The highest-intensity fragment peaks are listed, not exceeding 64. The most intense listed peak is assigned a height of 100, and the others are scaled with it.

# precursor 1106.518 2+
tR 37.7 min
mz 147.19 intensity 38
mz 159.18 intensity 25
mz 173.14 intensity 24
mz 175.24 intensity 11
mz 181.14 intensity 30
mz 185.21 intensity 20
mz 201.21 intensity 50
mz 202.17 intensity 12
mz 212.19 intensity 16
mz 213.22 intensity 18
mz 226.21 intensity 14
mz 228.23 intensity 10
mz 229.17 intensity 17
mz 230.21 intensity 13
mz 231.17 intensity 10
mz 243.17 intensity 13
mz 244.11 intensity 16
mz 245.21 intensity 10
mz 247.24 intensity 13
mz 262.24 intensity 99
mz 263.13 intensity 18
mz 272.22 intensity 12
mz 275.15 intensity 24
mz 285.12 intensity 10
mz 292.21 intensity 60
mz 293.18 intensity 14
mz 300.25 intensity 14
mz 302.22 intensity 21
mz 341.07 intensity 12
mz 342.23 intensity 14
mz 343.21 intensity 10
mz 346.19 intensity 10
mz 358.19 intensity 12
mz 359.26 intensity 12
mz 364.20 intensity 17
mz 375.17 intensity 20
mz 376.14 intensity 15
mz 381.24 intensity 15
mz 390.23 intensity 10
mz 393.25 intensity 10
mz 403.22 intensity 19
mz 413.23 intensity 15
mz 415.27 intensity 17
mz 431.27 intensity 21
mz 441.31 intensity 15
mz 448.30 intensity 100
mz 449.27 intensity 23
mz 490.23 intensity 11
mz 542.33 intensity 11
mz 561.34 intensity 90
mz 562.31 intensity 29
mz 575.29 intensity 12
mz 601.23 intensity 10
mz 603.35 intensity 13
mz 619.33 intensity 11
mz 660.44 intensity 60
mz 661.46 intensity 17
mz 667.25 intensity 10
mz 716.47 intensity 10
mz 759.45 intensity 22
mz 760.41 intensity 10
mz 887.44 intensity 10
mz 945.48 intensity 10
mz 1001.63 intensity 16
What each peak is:
y1+ 147.19
y2+ 262.24
y3+ 448.30
y4+ 561.34
y5+ 660.44
y6+ 759.45
y7+ 887.44
y8+ 1001.63
b2+ 201.21
b3+ 364.20
y3-NH3+ 431.27
b3-H2O+ 346.19
b5-H2O+ 575.29
a2+ 173.14
W immonium 159.18
y3+ iso1 449.27
y4+ iso1 562.31
y5+ iso1 661.46
y6+ iso1 760.41
Top hit: AEYQTENNNFNQVVLWDK
Estimated probability: 99%
PTMs: none
Elemental formula: C98H142N26O33
Calculated mass: 2211.0233 Da
Matched intensity: 50%
Bond coverage: 10 of 17
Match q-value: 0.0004
From protein: Signal peptidase complex subunit 3 (LOC727074, A0A7M7G8Y9)
Residues: 91-108
Taxon: Apis mellifera
Precursor neutral mass: 2211.021 Da
Specificity: one end was not made by the enzyme
Residues the ladder does not order: A1-E2, Q4-F10

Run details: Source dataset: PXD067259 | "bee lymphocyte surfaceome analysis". The sample was sourced from Apis mellifera. The sample: material: hemocytes; extract: cell-surface tryptic shaving peptides. The protease here was trypsin. Instrument: Orbitrap Exploris 240; fragmentation: HCD. Expect fragment mass errors of up to 0.5 m/z.